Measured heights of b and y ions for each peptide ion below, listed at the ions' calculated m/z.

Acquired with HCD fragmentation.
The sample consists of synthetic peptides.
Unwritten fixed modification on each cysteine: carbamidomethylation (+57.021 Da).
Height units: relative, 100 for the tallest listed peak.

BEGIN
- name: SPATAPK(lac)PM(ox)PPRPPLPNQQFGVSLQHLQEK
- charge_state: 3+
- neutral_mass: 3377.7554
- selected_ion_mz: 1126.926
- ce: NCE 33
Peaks
185.09 43 b2,
256.13 49 b3,
357.18 42 b4,
404.21 23 y3,
428.21 66 b5,
517.30 37 y4,
654.36 36 y5,
707.38 10 y12++,
725.38 13 b7,
782.42 16 y6,
982.53 38 y8,
1138.62 22 y10,
1205.65 100 y21++,
1279.17 13 y22++,
1319.68 18 b12,
1327.70 89 y23++,
1476.28 58 y25++
END

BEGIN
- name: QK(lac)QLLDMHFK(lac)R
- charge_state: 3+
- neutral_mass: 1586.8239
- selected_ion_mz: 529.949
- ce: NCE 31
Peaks
175.12 66 y1,
261.66 8 y3++,
329.18 32 b2,
330.18 70 y4++,
342.21 11 b5++,
375.24 27 y2,
395.71 65 y5++,
453.22 44 y6++,
457.24 14 b3,
509.76 52 y7++,
522.30 100 y3,
566.30 45 y8++,
570.32 8 b4,
630.33 17 y9++,
659.36 71 y4,
707.36 2 b10++,
730.39 11 y10++,
790.40 12 y5,
798.44 2 b6,
905.43 24 y6,
1018.51 32 y7,
1131.60 4 y8
END

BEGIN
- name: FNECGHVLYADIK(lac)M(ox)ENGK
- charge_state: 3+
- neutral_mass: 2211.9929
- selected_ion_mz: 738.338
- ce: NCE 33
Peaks
147.11 50 y1,
204.13 35 y2,
262.12 56 b2,
318.18 49 y3,
397.69 17 y6++,
447.22 43 y4,
454.23 12 y7++,
594.26 63 y5,
794.37 100 y6,
907.46 27 y7,
1022.48 46 y8,
1093.52 46 y9,
1256.58 25 y10,
1369.67 18 y11
END

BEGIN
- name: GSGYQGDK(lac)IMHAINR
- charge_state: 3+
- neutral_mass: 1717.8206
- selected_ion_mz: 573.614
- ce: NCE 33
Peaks
145.06 11 b2,
175.12 26 y1,
202.08 4 b3,
289.16 17 y2,
305.67 14 y5++,
365.15 5 b4,
371.19 12 y6++,
402.25 22 y3,
427.74 8 y7++,
473.28 48 y4,
493.20 2 b5,
527.79 25 y8++,
585.31 13 y9++,
610.34 68 y5,
613.82 100 y10++,
677.85 19 y11++,
741.38 83 y6,
759.38 5 y12++,
787.89 13 y13++,
854.47 32 y7,
1054.58 9 y8,
1169.61 6 y9,
1226.63 14 y10
END